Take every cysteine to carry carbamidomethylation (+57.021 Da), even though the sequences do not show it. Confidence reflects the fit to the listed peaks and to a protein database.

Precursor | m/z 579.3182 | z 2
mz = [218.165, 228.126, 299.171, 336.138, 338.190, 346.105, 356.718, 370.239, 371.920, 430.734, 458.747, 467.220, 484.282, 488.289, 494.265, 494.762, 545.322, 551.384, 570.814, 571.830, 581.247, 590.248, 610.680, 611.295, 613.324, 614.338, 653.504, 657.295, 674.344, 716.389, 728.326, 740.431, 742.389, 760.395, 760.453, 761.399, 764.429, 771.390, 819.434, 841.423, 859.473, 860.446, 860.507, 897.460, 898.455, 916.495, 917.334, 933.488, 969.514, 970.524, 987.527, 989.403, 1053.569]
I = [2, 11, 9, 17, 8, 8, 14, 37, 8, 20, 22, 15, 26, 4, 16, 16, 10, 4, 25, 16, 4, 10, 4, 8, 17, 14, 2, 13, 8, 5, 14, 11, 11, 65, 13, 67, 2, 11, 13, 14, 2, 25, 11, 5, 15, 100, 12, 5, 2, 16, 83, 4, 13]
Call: GLAGVFESHLK (secure, 99%)
Mods: none | Chemical formula: C53H84N14O15 | Bonds covered: 7 of 10 | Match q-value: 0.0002 | Measured neutral mass: 1156.622 Da | Residues whose order the peaks leave open: G1-L2, S8-H9, L10-K11
Peaks accounted for:
mz,ion
916.50,y8
987.53,y9
760.40,y6
484.28,y4
570.81,precursor-17^2+
458.75,y8^2+
613.32,y5
494.27,y9^2+
494.76,y9^2+ isotope
898.46,b9
742.39,y6-18
299.17,b4
674.34,b7
859.47,y7
969.51,y9-18

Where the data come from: The specimen is from Nicotiana benthamiana. Sample details: material: leaf; treatment: TurboID-EYFP-p14 (bait); extract: streptavidin enrichment of biotinylated proteins; dose: 200 µM biotin; time: 40 h post-infiltration plus 6 h biotin; method: timsTOF Pro 2, DDA. Cleaved with trypsin.